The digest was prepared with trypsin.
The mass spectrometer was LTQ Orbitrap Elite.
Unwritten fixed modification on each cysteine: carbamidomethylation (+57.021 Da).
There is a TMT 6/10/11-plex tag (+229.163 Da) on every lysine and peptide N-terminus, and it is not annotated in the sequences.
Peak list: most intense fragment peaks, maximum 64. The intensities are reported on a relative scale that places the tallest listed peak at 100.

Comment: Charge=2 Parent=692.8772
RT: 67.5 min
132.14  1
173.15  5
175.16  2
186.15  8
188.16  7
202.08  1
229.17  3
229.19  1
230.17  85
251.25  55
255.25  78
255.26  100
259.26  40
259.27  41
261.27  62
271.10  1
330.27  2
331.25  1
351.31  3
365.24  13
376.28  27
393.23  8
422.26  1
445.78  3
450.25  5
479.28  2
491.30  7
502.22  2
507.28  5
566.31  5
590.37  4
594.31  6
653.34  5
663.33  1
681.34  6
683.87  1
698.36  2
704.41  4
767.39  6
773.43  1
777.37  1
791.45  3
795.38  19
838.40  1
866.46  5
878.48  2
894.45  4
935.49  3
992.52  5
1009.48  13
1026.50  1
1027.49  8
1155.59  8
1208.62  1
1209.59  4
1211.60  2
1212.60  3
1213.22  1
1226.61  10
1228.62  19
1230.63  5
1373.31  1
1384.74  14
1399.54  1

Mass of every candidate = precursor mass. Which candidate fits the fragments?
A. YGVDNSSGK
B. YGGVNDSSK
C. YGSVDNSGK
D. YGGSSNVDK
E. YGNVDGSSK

D (YGGSSNVDK). Counting the matched b and y ions gives 6 for A, 8 for B, 6 for C, 16 for D and 6 for E.

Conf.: 0.99
Annotation: y1 376.28, y2 491.30, y3 590.37, y4 704.41, y5 791.45, y6 878.48, y7 935.49, y8 992.52, b1 393.23, b2 450.25, b3 507.28, b4 594.31, b5 681.34, b6 795.38, b7 894.45, b8 1009.48, y5-18 773.43, b5-18 663.33, b6-18 777.37, a1 365.24, a2 422.26, a3 479.28, a4 566.31, a5 653.34, a6 767.39, a7 866.46, precursor-18^2 683.87, precursor 1384.74, cleaved tag 230.17